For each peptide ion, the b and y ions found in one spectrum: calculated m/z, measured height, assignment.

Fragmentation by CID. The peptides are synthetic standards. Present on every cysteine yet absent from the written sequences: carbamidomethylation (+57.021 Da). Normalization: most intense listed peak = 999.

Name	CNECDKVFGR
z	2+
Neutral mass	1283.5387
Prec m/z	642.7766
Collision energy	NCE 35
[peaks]
(232.14, 238) = y2
(275.08, 190) = b2
(379.21, 951) = y3
(404.12, 333) = b3
(441.22, 143) = y7^2
(478.28, 714) = y4
(505.74, 143) = y8^2
(555.72, 48) = b9^2
(562.76, 285) = y9^2
(564.15, 190) = b4
(606.37, 999) = y5
(679.18, 428) = b5
(721.40, 333) = y6
(807.28, 143) = b6
(881.43, 476) = y7
(906.34, 333) = b7
(1010.47, 428) = y8
(1053.41, 95) = b8
(1110.43, 95) = b9

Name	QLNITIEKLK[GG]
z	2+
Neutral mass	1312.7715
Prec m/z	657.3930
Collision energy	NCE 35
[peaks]
(242.15, 80) = b2
(261.16, 70) = y1
(356.19, 120) = b3
(372.73, 20) = y5^2
(374.24, 10) = y2
(423.26, 40) = y6^2
(469.28, 160) = b4
(470.78, 40) = b8^2
(479.80, 60) = y7^2
(502.33, 220) = y3
(527.32, 40) = b9^2
(536.82, 80) = y8^2
(570.32, 90) = b5
(593.36, 110) = y9^2
(631.38, 629) = y4
(683.41, 40) = b6
(744.46, 340) = y5
(812.45, 40) = b7
(845.51, 999) = y6
(940.55, 20) = b8
(958.59, 180) = y7
(1053.63, 60) = b9
(1072.64, 290) = y8
(1185.72, 20) = y9

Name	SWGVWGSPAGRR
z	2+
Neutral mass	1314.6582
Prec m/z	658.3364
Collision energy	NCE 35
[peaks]
(274.12, 493) = b2
(322.19, 53) = y6^2
(331.14, 613) = b3
(350.70, 40) = y7^2
(388.24, 40) = y3
(430.21, 253) = b4
(443.74, 360) = y8^2
(459.28, 67) = y4
(493.27, 200) = y9^2
(521.78, 533) = y10^2
(556.33, 333) = y5
(571.28, 133) = b11^2
(614.82, 186) = y11^2
(616.29, 173) = b5
(643.36, 999) = y6
(673.31, 53) = b6
(700.38, 240) = y7
(760.34, 80) = b7
(857.39, 27) = b8
(886.46, 400) = y8
(928.43, 53) = b9
(985.45, 67) = b10
(1042.55, 107) = y10
(1141.55, 599) = b11

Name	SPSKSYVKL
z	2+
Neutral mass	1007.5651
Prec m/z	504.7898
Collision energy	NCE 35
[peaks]
(185.09, 70) = b2
(260.20, 200) = y2
(272.12, 20) = b3
(359.27, 30) = y3
(369.23, 10) = y6^2
(400.22, 70) = b4
(412.75, 270) = y7^2
(439.24, 709) = b8^2
(461.27, 250) = y8^2
(487.25, 320) = b5
(522.33, 30) = y4
(609.36, 150) = y5
(650.31, 70) = b6
(737.46, 80) = y6
(749.38, 999) = b7
(824.49, 140) = y7
(877.48, 50) = b8

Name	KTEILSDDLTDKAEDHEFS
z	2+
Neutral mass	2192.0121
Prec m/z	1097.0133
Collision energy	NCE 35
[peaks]
(382.16, 40) = y3
(472.28, 40) = b4
(519.22, 210) = y4
(558.79, 10) = b10^2
(585.36, 90) = b5
(616.31, 20) = b11^2
(634.25, 90) = y5
(672.39, 40) = b6
(703.81, 10) = y12^2
(715.87, 10) = b13^2
(761.32, 20) = y13^2
(763.29, 50) = y6
(780.39, 20) = b14^2
(787.42, 310) = b7
(834.33, 140) = y7
(837.91, 20) = b15^2
(861.38, 30) = y15^2
(902.45, 320) = b8
(906.44, 310) = b16^2
(917.92, 30) = y16^2
(962.42, 759) = y8
(970.96, 999) = b17^2
(982.44, 120) = y17^2
(1015.53, 180) = b9
(1032.97, 230) = y18^2
(1044.49, 919) = b18^2
(1077.45, 90) = y9
(1116.58, 50) = b10
(1178.50, 150) = y10
(1231.61, 490) = b11
(1291.58, 280) = y11
(1359.70, 120) = b12
(1406.61, 320) = y12
(1430.74, 80) = b13
(1521.63, 80) = y13
(1559.78, 180) = b14
(1608.67, 240) = y14
(1674.81, 450) = b15
(1721.75, 90) = y15
(1811.87, 10) = b16
(1834.83, 40) = y16

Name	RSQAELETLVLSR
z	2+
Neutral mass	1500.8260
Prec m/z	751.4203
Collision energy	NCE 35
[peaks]
(244.14, 75) = b2
(262.15, 57) = y2
(343.19, 38) = b6^2
(344.72, 57) = y6^2
(372.20, 75) = b3
(375.24, 94) = y3
(443.24, 94) = b4
(458.23, 113) = b8^2
(474.30, 132) = y4
(514.77, 75) = b9^2
(530.31, 19) = y9^2
(564.31, 94) = b10^2
(565.82, 38) = y10^2
(572.28, 603) = b5
(587.39, 151) = y5
(620.85, 94) = b11^2
(629.85, 57) = y11^2
(664.36, 57) = b12^2
(673.37, 57) = y12^2
(685.36, 302) = b6
(688.44, 999) = y6
(814.41, 792) = b7
(817.48, 207) = y7
(915.45, 339) = b8
(930.56, 867) = y8
(1028.54, 622) = b9
(1059.60, 245) = y9
(1127.61, 829) = b10
(1130.64, 302) = y10
(1240.69, 509) = b11
(1258.70, 264) = y11
(1327.72, 528) = b12
(1345.73, 679) = y12

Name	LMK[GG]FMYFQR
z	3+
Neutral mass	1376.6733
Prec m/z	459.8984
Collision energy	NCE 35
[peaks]
(175.12, 30) = y1
(225.63, 120) = y3^2
(244.14, 20) = b3^2
(245.13, 110) = b2
(303.18, 270) = y2
(307.16, 450) = y4^2
(317.67, 40) = b4^2
(372.68, 120) = y5^2
(383.19, 350) = b5^2
(446.21, 50) = y6^2
(450.25, 999) = y3
(464.72, 70) = b6^2
(487.27, 40) = b3
(538.26, 110) = b7^2
(567.28, 569) = y7^2
(602.29, 30) = b8^2
(613.31, 769) = y4
(632.80, 230) = y8^2
(634.34, 120) = b4
(744.35, 50) = y5
(765.38, 220) = b5
(928.44, 50) = b6

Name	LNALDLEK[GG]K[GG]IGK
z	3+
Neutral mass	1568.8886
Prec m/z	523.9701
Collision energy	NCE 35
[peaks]
(204.13, 30) = y2
(228.13, 100) = b2
(299.17, 40) = b3
(317.22, 30) = y3
(401.25, 40) = y5^2
(465.77, 30) = y6^2
(506.28, 20) = b8^2
(559.36, 30) = y4
(579.83, 190) = y8^2
(627.35, 20) = b9^2
(636.37, 150) = y9^2
(671.89, 999) = y10^2
(683.89, 10) = b10^2
(712.40, 20) = b11^2
(728.91, 210) = y11^2
(801.49, 20) = y5

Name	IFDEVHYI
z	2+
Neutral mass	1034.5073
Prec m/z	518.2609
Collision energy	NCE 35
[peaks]
(261.16, 270) = b2
(295.17, 20) = y2
(371.18, 10) = b6^2
(376.19, 60) = b3
(432.22, 70) = y3
(452.71, 110) = b7^2
(461.72, 80) = y7^2
(505.23, 50) = b4
(531.29, 70) = y4
(604.30, 20) = b5
(660.34, 80) = y5
(741.36, 30) = b6
(775.36, 999) = y6
(904.42, 40) = b7
(922.43, 130) = y7

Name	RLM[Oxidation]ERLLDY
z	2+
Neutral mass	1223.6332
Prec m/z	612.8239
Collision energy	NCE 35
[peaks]
(182.08, 30) = y1
(464.77, 30) = b7^2
(478.23, 340) = y7^2
(522.29, 999) = b8^2
(546.27, 20) = b4
(702.37, 30) = b5
(815.46, 50) = b6
(955.46, 70) = y7
(1068.54, 110) = y8

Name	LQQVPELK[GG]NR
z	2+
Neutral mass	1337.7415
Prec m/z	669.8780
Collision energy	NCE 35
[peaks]
(242.15, 70) = b2
(289.16, 20) = y2
(370.21, 180) = b3
(435.74, 40) = y6^2
(469.28, 240) = b4
(531.30, 40) = y3
(549.31, 40) = y8^2
(613.34, 30) = y9^2
(644.38, 30) = y4
(773.43, 10) = y5
(808.46, 20) = b7
(870.48, 999) = y6
(969.55, 110) = y7
(1050.59, 20) = b8
(1097.61, 120) = y8

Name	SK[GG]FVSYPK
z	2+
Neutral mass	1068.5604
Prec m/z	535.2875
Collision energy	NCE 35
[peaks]
(244.17, 220) = y2
(330.18, 200) = b2
(407.23, 130) = y3
(477.25, 150) = b3
(491.77, 80) = y7^2
(494.26, 300) = y4
(576.31, 130) = b4
(593.33, 220) = y5
(663.35, 70) = b5
(740.40, 999) = y6
(826.41, 210) = b6
(923.46, 20) = b7

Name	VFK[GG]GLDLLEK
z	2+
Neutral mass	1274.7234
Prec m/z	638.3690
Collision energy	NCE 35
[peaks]
(247.14, 40) = b2
(276.16, 60) = y2
(389.24, 90) = y3
(489.28, 619) = b3
(502.32, 160) = y4
(515.30, 999) = y8^2
(546.30, 30) = b4
(565.32, 10) = b9^2
(588.83, 450) = y9^2
(617.35, 180) = y5
(659.39, 70) = b5
(730.43, 80) = y6
(774.41, 100) = b6
(787.46, 979) = y7
(887.50, 70) = b7
(1000.58, 110) = b8
(1029.59, 270) = y8
(1129.63, 110) = b9